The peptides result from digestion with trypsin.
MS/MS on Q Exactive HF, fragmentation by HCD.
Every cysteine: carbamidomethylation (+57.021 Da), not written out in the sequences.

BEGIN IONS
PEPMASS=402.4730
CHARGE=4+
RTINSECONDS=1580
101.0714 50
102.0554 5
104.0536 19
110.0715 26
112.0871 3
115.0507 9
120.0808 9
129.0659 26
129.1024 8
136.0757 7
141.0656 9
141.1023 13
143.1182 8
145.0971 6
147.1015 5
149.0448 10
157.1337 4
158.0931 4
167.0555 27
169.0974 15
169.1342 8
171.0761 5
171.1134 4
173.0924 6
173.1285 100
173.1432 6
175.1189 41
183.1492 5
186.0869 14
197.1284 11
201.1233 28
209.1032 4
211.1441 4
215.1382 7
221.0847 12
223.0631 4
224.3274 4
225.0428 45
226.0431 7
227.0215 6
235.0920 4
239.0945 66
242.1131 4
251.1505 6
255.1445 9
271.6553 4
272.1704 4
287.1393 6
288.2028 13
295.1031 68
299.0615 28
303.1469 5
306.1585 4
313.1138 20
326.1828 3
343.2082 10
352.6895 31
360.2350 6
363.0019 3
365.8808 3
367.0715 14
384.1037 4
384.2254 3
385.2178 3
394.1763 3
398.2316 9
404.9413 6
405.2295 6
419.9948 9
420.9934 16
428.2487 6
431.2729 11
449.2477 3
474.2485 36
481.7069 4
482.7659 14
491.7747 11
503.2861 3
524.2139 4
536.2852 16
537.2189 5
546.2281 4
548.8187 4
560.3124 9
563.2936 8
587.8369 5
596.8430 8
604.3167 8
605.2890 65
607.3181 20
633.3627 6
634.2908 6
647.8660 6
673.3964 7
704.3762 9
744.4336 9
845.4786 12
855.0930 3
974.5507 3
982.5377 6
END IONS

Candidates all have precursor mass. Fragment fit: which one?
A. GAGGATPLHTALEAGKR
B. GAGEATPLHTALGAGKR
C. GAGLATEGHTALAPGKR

A - GAGGATPLHTALEAGKR.

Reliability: 99%
Peaks accounted for: 101.0714 (a2) | 102.0554 (imm(E)) | 110.0715 (imm(H)) | 112.0871 (imm(R-NH3)) | 129.0659 (b2) | 158.0931 (a3) | 175.1189 (y1) | 186.0869 (b3) | 271.6553 (y5-H2O 2+) | 343.2082 (y3-NH3) | 360.2350 (y3) | 365.8808 (y10 3+) | 398.2316 (y11 3+) | 431.2729 (y4) | 449.2477 (TPLH internal) | 482.7659 (y9-H2O 2+) | 491.7747 (y9 2+) | 560.3124 (y5) | 587.8369 (y11-H2O 2+) | 596.8430 (y11 2+) | 607.3181 (b8-H2O) | 673.3964 (y6) | 744.4336 (y7) | 845.4786 (y8) | 982.5377 (y9)